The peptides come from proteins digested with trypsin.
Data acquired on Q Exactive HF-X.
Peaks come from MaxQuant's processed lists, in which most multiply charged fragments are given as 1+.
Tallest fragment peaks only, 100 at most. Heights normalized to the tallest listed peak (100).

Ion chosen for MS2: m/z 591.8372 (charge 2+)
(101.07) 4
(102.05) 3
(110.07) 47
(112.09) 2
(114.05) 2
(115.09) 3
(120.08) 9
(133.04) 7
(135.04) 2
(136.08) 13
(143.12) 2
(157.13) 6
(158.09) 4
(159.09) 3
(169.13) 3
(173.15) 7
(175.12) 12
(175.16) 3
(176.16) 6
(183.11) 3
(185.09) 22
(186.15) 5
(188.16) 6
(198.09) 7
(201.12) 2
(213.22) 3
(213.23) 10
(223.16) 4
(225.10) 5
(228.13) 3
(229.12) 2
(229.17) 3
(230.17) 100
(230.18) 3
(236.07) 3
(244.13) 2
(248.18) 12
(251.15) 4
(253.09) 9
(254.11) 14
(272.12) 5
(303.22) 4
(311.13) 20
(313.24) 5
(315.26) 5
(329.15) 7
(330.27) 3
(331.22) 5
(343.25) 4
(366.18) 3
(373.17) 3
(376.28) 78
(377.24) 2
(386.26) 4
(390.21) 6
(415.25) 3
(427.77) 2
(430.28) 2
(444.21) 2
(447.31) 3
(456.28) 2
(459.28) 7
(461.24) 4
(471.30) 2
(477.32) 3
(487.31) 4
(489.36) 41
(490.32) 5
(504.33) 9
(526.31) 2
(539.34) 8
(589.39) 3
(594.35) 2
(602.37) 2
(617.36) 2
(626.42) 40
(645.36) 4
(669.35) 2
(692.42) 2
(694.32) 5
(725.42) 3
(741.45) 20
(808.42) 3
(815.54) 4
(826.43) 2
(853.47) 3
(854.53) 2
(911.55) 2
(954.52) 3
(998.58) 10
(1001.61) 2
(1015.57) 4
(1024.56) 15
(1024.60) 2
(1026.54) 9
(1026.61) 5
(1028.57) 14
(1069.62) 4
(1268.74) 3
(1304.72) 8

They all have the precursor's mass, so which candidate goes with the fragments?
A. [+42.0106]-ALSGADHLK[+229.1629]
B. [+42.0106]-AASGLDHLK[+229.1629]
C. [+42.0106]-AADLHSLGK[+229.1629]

(B)
Matched b and y ions by option: 7 for A, 15 for B and 5 for C.

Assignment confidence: confident
Fragment annotation: {"110.07": "immonium H", "114.05": "b1", "185.09": "b2", "201.12": "internal LD-CO", "223.16": "internal HL-CO", "225.10": "internal DH-CO", "229.12": "internal LD", "230.17": "cleaved tag", "244.13": "a3", "251.15": "internal HL", "253.09": "internal DH", "254.11": "b3-H2O", "272.12": "b3", "311.13": "b4-H2O", "329.15": "b4", "366.18": "internal LDH", "373.17": "internal SGLD", "376.28": "y1", "427.77": "y5++", "456.28": "y6++", "489.36": "y2", "526.31": "y8-H2O++", "626.42": "y3", "694.32": "b7", "741.45": "y4", "854.53": "y5", "911.55": "y6", "998.58": "y7", "1069.62": "y8"}